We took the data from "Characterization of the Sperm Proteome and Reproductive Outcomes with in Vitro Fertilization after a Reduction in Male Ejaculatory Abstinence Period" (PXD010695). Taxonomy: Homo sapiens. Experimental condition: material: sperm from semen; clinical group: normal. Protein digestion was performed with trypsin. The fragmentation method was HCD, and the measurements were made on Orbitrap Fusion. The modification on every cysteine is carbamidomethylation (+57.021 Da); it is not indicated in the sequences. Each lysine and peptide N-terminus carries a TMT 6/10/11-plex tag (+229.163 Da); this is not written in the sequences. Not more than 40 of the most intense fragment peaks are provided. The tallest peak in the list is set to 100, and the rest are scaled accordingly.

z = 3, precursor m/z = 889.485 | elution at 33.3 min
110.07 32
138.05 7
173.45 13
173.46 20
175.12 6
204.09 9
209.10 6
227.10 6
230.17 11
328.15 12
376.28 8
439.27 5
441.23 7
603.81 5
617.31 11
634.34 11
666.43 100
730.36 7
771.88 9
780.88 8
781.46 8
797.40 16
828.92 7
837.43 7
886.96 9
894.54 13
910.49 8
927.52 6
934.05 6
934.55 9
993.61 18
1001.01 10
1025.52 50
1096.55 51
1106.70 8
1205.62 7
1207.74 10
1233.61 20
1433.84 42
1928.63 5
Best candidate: FQEYIDAHPETIVLDPLPAIR
Match probability: 99%
Mods: only the fixed ones
Formula: C121[13C]4H193N28[15N]O35
Calculated mass: 2665.4318 Da
Explained intensity: 84%
Bonds covered: 13 of 20
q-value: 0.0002
Taxon: Homo sapiens
Order not shown by the fragments: F1-E3, P9-E10, P16-I20
Peak identities:
H immonium: 110.07
y1: 175.12
int(AH): 209.10
int(PE): 227.10
whole tag: 230.17
int(PET): 328.15
y4-NH3: 439.27
int(PETI): 441.23
b8(2+): 617.31
b3: 634.34
y6: 666.43
b10(2+): 730.36
b11-H2O(2+): 771.88
b11(2+): 780.88
y7: 781.46
b4: 797.40
b12(2+): 837.43
b13(2+): 886.96
y8: 894.54
b5: 910.49
y9: 993.61
b15(2+): 1001.01
b6: 1025.52
b7: 1096.55
y10: 1106.70
a8: 1205.62
y11: 1207.74
b8: 1233.61
y13: 1433.84